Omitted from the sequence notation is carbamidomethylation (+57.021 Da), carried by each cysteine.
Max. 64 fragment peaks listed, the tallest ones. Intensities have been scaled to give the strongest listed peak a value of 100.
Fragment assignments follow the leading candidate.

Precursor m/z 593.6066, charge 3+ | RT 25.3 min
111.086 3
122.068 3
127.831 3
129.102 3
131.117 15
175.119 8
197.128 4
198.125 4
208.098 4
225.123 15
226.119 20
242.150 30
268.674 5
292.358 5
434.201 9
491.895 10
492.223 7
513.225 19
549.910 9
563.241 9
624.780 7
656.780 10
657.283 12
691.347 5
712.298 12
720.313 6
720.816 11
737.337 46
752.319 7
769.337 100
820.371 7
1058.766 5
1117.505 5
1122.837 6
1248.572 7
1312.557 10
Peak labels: y1 = 175.119, int(QP-CO) = 198.125, b2-NH3 = 225.123, int(QP) = 226.119, b2 = 242.150, y4 = 434.201, y13^3+ = 513.225, y5 = 563.241, y11-CH4SO^2+ = 624.780, y11^2+ = 656.780, y11^2+ isotope = 657.283, y6 = 691.347, y12-NH3^2+ = 712.298, y12^2+ = 720.816, y13-CH4SO^2+ = 737.337, y13^2+ = 769.337, y7 = 820.371, y11 = 1312.557
Assignment: IQPQMDM[+15.9949]VEKESGDR
How sure: 55%
Close rivals: IQPQM[+15.9949]DMVEKESGDR, 40%
From protein: Ketosamine-3-kinase (FN3KRP, Q9HA64); Protein's organism: Homo sapiens; Observed mass: 1777.798 Da

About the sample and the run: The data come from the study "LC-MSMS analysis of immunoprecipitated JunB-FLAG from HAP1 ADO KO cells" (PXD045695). Species sampled: Homo sapiens. The sample: strain: HAP1; material: cells; genotype: ADO knockout, transfected with JUNB-FLAG plasmid; health: chronic myelogenous leukemia derived cell line; treatment: non-targeting control siRNA; dose: 25 nM siRNA; medium: IMDM; extract: JUNB-FLAG immunoprecipitation (Flag-Trap), Arg-C digest. Run on Orbitrap Eclipse, fragmented with HCD.